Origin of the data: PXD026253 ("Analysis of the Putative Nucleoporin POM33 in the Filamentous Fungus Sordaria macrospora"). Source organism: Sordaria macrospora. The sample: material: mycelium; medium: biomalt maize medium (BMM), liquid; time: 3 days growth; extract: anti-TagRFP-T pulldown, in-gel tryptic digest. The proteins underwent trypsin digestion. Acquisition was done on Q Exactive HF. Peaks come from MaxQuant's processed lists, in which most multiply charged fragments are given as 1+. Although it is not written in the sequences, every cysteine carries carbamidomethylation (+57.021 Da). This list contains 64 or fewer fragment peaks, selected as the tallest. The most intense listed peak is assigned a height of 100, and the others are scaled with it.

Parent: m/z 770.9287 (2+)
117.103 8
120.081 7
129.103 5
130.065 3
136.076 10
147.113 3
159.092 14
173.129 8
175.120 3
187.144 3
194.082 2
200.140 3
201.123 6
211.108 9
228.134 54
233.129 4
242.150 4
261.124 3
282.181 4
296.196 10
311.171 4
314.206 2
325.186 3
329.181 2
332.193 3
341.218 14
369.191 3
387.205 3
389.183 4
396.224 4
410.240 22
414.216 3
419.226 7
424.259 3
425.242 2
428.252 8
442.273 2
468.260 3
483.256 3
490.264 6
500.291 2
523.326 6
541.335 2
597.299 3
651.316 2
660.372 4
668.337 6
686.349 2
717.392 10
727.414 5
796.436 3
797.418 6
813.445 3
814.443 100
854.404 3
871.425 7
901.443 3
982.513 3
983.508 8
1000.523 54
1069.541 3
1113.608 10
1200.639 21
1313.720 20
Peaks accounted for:
- 147.11: y_1 +K
- 332.19: y_3 +NA
- 419.23: y_4 +S
- 490.26: y_5 +A
- 660.37: y_7 +GL
- 717.39: y_8 +G
- 814.44: y_9 +P
- 1000.52: y_10 +W
- 1113.61: y_11 +I
- 1200.64: y_12 +S
- 1313.72: y_13 +L
- 228.13: b_2 +VQ
- 341.22: b_3 +L
- 428.25: b_4 +S
- 541.34: b_5 +I
- 727.41: b_6 +W
- 129.10: y_1-18
- 201.12: y_2-17
- 796.44: y_9-18
- 797.42: y_9-17
- 982.51: y_10-18
- 211.11: b_2-17
- 410.24: b_4-18
- 523.33: b_5-18
- 200.14: a_2
- 242.15: int QL
- 296.20: int LSI-18
- 311.17: int QLS-18
- 314.21: int LSI
- 325.19: int PGGL
- 329.18: int QLS
- 369.19: int SIW-18
- 387.21: int SIW
- 396.22: int PGGLA
- 483.26: int PGGLAS
- 500.29: int LSIW
- 159.09: W immonium
Top hit: VQLSIWPGGLASNAK, probability 0.99
Explained intensity: 80%; Bonds covered: 11 of 14; From protein: Crh-like protein (SMACR_02041, A0A8S8ZWP6); Taxon: Sordaria macrospora; Measured neutral mass: 1539.843 Da; Residues whose order the peaks leave open: V1-Q2, G9-L10, N13-A14